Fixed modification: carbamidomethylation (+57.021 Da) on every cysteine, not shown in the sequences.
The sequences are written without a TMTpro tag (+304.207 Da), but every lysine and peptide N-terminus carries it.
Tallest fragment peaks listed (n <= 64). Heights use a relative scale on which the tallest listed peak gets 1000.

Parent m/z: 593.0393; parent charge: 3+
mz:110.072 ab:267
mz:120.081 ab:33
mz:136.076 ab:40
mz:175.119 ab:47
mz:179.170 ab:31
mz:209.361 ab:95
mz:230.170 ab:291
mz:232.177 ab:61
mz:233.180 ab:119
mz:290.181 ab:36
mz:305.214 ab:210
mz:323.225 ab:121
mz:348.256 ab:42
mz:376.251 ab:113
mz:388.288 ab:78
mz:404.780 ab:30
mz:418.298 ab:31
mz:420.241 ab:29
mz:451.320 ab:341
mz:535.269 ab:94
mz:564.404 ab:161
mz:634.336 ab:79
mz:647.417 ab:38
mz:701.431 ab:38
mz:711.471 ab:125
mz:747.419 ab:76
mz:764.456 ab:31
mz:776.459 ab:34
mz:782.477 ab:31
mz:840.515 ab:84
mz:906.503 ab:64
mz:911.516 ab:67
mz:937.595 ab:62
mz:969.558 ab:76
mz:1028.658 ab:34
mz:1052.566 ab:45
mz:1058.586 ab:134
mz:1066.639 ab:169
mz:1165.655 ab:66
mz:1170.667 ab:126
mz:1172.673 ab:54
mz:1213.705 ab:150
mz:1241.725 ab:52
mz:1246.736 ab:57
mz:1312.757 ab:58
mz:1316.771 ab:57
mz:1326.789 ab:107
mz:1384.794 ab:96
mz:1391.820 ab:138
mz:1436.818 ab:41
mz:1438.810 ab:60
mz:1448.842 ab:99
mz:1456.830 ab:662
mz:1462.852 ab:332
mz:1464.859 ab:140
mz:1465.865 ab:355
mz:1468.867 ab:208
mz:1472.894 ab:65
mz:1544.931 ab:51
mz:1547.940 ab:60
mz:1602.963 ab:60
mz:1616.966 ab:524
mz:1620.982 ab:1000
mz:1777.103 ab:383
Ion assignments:
| m/z | ion |
|---|---|
| 451.320 | y1 |
| 564.404 | y2 |
| 711.471 | y3 |
| 840.515 | y4 |
| 969.558 | y5 |
| 701.431 | y6^2+ |
| 376.251 | b1 |
| 404.780 | b2^2+ |
| 937.595 | b3 |
| 1066.639 | b4 |
| 1213.705 | b5 |
| 1326.789 | b6 |
| 348.256 | a1 |
| 1777.103 | precursor |
| 120.081 | imm. F |
| 305.214 | whole tag |
Sequences that fit:
1) AKEEFLK | firm, 99%
Modified residues: only the fixed ones
Elemental formula: C64[13C]21H140N12[15N]6O21
Matched intensity: 25%
Bonds covered: 6 of 6
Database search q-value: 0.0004
Protein: cAMP-dependent protein kinase catalytic subunit alpha (LOC103052934, A0A9F5N463)
Taxon: Python bivittatus
Observed mass: 1776.096 Da

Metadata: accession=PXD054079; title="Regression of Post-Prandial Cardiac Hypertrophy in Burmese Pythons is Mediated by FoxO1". Sampled organism(s): Python bivittatus. The digest was prepared with trypsin. Instrument for these spectra: Q Exactive HF-X. Fragment peaks have been charge-reduced to 1+ wherever their charge could be determined.